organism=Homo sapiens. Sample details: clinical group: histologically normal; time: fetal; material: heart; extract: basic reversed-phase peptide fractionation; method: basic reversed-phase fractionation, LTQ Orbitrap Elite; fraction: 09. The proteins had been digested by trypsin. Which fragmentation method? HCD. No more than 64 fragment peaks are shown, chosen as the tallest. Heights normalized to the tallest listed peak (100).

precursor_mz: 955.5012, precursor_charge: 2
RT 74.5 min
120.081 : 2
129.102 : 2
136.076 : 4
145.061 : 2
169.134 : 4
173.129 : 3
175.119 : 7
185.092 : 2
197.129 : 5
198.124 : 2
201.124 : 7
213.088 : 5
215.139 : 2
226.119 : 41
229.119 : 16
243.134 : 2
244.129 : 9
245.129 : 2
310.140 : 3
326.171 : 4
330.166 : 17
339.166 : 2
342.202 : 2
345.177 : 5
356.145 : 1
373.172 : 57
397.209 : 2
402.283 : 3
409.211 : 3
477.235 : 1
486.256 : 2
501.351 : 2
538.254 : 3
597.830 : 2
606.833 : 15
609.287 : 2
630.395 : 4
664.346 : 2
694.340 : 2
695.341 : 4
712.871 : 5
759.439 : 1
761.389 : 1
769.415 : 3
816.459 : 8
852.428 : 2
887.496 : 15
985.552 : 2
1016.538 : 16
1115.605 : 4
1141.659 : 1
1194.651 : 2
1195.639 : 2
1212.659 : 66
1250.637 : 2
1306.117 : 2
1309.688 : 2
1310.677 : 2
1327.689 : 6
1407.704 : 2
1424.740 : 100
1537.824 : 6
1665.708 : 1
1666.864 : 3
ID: (+43.01)-TVEIPDPVEAGEEVKVR
Estimated probability: 99%
PTMs: carbamylation on the N-terminus; Elemental formula: C82H136N22O30; Calculated mass: 1908.9793 Da; Protein: Protein-glutamine gamma-glutamyltransferase 2 (TGM2, P21980); Protein's organism: Homo sapiens; Order taken from the database: K15-V16
Peak identities: 175.119 is y1+ +R, 402.283 is y3+ +KV, 501.351 is y4+ +V, 630.395 is y5+ +E, 759.439 is y6+ +E, 816.459 is y7+ +G, 887.496 is y8+ +A, 1016.538 is y9+ +E, 1115.605 is y10+ +V, 1212.659 is y11+ +P, 606.833 is y11++, 1327.689 is y12+ +D, 664.346 is y12++, 1424.740 is y13+ +P, 712.871 is y13++, 1537.824 is y14+ +I, 769.415 is y14++, 1666.864 is y15+ +E, 145.061 is b1+ +(+43.01)-T, 244.129 is b2+ +V, 373.172 is b3+ +E, 486.256 is b4+ +I, 1194.651 is y11-H2O+, 1195.639 is y11-NH3+, 597.830 is y11-H2O++, 1309.688 is y12-H2O+, 1407.704 is y13-NH3+, 226.119 is b2-H2O+, 345.177 is a3+, 169.134 is int PV-CO, 185.092 is int PD-CO, 197.129 is int PV, 201.124 is int VE-CO, 213.088 is int PD, 215.139 is int EI-CO, 229.119 is int VE, 243.134 is int EI, 310.140 is int PDP, 326.171 is int IPD, 342.202 is int VEI, 397.209 is int PVEA, 409.211 is int PDPV, 538.254 is int PDPVE, 609.287 is int PDPVEA